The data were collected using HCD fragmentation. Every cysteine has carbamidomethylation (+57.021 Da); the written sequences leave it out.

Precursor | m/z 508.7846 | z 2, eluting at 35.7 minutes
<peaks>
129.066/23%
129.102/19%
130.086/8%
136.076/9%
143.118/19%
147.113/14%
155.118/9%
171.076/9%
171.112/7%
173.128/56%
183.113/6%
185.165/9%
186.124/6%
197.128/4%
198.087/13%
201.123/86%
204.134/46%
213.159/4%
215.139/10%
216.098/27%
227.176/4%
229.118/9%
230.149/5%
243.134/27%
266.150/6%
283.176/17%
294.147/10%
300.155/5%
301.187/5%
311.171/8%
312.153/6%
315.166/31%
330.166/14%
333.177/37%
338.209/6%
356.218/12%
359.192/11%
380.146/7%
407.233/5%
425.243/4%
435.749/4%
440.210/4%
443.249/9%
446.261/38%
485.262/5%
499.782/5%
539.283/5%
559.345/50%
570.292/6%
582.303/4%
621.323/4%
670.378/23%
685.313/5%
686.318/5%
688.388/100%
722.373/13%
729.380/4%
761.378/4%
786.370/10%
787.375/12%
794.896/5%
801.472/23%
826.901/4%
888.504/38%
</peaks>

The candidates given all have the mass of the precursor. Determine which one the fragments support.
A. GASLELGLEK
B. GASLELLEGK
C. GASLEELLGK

GASLELLEGK, choice B.

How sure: 99%
What each peak is:
147.11 → y1+ +K
204.13 → y2+ +G
333.18 → y3+ +E
446.26 → y4+ +L
559.35 → y5+ +L
688.39 → y6+ +E
801.47 → y7+ +L
888.50 → y8+ +S
129.07 → b2+ +GA
216.10 → b3+ +S
129.10 → y1-H2O+
130.09 → y1-NH3+
186.12 → y2-H2O+
315.17 → y3-H2O+
670.38 → y6-H2O+
435.75 → y8-H2O++
198.09 → b3-H2O+
311.17 → b4-H2O+
440.21 → b5-H2O+
499.78 → precursor-H2O++
173.13 → SL-CO internal
183.11 → SL-H2O internal
201.12 → SL internal
215.14 → LE-CO internal
227.18 → LL internal
243.13 → LE internal
300.16 → LEG internal
312.15 → SLE-H2O internal
330.17 → SLE internal
338.21 → LEL-H2O internal
356.22 → LEL internal
443.25 → SLEL internal
485.26 → ELLE internal